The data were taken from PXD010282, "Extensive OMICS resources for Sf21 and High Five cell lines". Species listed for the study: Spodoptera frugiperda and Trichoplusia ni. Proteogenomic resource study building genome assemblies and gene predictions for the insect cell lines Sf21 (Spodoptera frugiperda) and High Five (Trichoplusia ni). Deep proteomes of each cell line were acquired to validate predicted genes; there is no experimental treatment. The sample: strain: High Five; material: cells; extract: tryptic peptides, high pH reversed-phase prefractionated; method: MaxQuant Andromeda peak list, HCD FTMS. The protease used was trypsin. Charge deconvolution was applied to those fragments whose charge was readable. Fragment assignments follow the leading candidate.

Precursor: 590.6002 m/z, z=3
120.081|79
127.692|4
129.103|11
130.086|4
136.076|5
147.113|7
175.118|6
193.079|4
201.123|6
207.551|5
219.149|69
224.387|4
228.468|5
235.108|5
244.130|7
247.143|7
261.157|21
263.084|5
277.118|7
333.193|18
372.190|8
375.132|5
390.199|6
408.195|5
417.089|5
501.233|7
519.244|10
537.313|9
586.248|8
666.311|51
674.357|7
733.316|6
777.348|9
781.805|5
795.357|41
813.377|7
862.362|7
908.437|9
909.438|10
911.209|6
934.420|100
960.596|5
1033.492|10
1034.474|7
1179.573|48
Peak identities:
mz,ion
147.113,y1 +K
261.157,y2 +N
390.199,y3 +E
519.244,y4 +E
666.311,y5 +F
795.357,y6 +E
908.437,y7 +L
586.248,b5
733.316,b6 +F
862.362,b7 +E
129.103,y1-H2O
130.086,y1-NH3
244.130,y2-NH3
372.190,y3-H2O
501.233,y4-H2O
777.348,y6-H2O
277.118,int FE
120.081,imm(F)
909.438,y7 M+1
Top candidate: VNQEDFELEFEENK
Probability: 0.99
Modified residues: none | Calculated monoisotopic mass: 1768.7792 Da | Precursor error: -0.2 ppm | Share of listed intensity explained: 46% | Bond coverage: 9 of 13 | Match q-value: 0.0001 | Precursor neutral mass: 1768.779 Da